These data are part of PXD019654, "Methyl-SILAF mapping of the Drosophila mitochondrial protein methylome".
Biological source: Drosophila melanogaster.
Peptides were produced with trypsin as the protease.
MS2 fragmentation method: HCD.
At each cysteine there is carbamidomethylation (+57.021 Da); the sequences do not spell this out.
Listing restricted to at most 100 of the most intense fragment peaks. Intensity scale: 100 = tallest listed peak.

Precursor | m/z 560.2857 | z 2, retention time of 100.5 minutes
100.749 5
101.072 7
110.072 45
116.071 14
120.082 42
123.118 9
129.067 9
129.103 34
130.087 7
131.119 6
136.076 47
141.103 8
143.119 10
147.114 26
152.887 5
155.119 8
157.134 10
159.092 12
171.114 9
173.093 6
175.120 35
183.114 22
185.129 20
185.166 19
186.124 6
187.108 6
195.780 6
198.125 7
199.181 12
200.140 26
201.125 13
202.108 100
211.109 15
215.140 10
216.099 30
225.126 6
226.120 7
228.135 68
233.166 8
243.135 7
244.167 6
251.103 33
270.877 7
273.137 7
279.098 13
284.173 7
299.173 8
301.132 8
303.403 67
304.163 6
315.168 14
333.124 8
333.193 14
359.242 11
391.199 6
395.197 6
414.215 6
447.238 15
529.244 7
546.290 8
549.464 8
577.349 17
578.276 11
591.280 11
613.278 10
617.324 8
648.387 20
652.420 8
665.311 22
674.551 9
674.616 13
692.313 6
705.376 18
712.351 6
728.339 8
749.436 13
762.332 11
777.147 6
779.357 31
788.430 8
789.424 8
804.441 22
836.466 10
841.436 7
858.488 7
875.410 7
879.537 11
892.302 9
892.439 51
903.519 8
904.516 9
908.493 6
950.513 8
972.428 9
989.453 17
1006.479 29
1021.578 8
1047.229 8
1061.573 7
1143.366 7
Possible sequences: {"INLNSMNWK": "99%"}
Modifications: none; Molecular formula: C49H78N14O14S; Calculated mass: 1118.5543 Da; Precursor error: +2.3 ppm; Matched intensity: 28%; Cleavages seen: 8 of 8; Organism: Drosophila melanogaster; Neutral mass: 1118.557 Da; Termini: one end was not made by the enzyme
Peak labels:
129.10 y1-18
130.09 y1-17
147.11 y1
159.09 imm. W
200.14 a2
211.11 b2-17
228.14 b2
315.17 int LNS
333.12 int NSM
333.19 y2
447.24 y3
578.28 y4
665.31 y5
762.33 y6-17
779.36 y6
875.41 y7-17
892.44 y7
989.45 y8-17
1006.48 y8